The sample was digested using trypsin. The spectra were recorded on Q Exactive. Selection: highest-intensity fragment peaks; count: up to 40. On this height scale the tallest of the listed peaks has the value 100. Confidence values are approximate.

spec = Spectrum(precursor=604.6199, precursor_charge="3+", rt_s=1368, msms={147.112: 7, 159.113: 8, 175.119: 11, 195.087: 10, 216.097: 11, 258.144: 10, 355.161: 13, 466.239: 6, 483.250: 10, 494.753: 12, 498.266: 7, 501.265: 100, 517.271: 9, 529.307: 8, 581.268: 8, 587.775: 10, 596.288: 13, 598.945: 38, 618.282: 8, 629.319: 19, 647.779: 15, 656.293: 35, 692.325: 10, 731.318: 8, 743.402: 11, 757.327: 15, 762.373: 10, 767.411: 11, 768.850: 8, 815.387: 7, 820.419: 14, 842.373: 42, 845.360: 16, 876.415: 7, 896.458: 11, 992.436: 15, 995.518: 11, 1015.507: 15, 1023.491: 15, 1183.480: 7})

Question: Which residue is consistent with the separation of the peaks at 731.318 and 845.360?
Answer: The spacing comes out at 114.042. That corresponds to asparagine (N), residue mass 114.043.

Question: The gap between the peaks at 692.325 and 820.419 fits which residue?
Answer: Observed difference: 128.094. Matching residue: lysine (K). Residue mass: 128.095.

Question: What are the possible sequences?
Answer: KGIYDDKFNDDPGAEK - confident

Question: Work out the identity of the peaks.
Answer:
- y1, 147.112
- y2-H2O, 258.144
- PGAE internal, 355.161
- y5-H2O, 483.250
- y5, 501.265
- precursor-NH3 3+, 598.945
- y11 2+, 618.282
- b11-NH3 2+, 647.779
- b11 2+, 656.293
- b6, 692.325
- y7, 731.318
- y13 2+, 757.327
- b14 2+, 768.850
- b7, 820.419
- y15 2+, 842.373
- y8, 845.360
- y9, 992.436

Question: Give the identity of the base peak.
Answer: Assignment for m/z 501.265: y5, i.e. the last 5 residues (PGAEK), charge 1+.

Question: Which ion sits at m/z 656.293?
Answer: The ion b11 2+ accounts for m/z 656.293: the first 11 residues (KGIYDDKFNDD), charge 2+.